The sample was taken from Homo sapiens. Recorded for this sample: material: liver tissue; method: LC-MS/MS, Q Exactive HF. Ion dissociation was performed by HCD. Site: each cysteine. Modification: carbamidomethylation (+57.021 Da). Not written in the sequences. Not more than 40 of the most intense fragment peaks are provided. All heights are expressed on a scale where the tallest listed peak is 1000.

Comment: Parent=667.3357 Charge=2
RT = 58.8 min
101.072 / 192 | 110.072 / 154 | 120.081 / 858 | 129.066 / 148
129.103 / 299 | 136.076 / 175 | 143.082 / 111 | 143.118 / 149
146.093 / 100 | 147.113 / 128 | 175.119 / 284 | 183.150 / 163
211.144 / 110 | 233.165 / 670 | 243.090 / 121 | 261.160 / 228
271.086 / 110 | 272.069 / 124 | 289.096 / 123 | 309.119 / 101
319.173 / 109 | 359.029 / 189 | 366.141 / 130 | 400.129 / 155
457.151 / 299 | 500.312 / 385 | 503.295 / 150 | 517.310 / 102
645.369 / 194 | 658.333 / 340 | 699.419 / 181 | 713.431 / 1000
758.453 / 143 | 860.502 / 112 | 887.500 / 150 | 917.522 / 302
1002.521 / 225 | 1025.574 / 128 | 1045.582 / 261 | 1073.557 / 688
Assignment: QCQGFPLALSGR
Estimated confidence: very high
Molecular formula: C57H92N18O17S
Precursor error: -3.0 ppm
Matched intensity: 49%
Bond coverage: 7 of 11
Protein's organism: Homo sapiens
Neutral mass: 1332.657 Da
Interpreted peaks: 101.072 a1, 120.081 imm. F, 175.119 y1, 183.150 internal PL-CO, 211.144 internal PL, 271.086 b2-H2O, 272.069 b2-NH3, 289.096 b2, 319.173 y3, 400.129 b3-NH3, 457.151 b4-NH3, 503.295 y5, 658.333 p-H2O^2, 713.431 y7, 860.502 y8, 917.522 y9, 1045.582 y10
Another precursor seems to contribute: FIADEIQTGLAR (2+, m/z 667.36): 261.160 b2, 517.310 y5, 645.369 y6, 758.453 y7, 887.500 y8, 1002.521 y9, 1073.557 y10